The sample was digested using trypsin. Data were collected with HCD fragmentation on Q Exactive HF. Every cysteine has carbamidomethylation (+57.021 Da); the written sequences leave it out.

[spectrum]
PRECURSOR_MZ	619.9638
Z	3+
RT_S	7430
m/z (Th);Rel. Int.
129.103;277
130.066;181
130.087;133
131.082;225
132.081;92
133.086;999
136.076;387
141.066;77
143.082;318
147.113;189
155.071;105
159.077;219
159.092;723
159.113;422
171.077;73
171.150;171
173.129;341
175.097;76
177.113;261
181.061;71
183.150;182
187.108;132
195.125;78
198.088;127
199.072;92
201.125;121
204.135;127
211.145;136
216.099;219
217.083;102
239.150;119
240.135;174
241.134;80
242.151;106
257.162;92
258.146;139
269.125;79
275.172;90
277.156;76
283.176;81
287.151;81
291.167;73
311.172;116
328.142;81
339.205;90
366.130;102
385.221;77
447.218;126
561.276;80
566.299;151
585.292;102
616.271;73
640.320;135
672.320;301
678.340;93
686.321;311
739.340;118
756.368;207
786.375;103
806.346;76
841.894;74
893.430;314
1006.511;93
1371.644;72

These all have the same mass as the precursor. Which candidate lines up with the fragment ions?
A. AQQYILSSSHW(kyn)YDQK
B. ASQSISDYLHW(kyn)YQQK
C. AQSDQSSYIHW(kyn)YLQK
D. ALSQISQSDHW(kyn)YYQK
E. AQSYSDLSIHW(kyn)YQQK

Selected: B, ASQSISDYLHW(kyn)YQQK.

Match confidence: 90%
Annotation:
imm. W: 159.092
imm. Y: 136.076
y6: 893.430
y10²⁺: 686.321
y1-H2O: 129.103
a2: 131.082
b2: 159.077
y5: 756.368
y1: 147.113
y4: 566.299
y2-NH3: 258.146
y1-NH3: 130.087
y6²⁺: 447.218
y5-NH3: 739.340
y12²⁺: 786.375
int(SDY): 366.130
y8²⁺: 585.292
y7: 1006.511
y2-H2O: 257.162
y2: 275.172
b3-H2O: 269.125
b2-H2O: 141.066
y3-H2O: 385.221
y13-NH3²⁺: 841.894
y10: 1371.644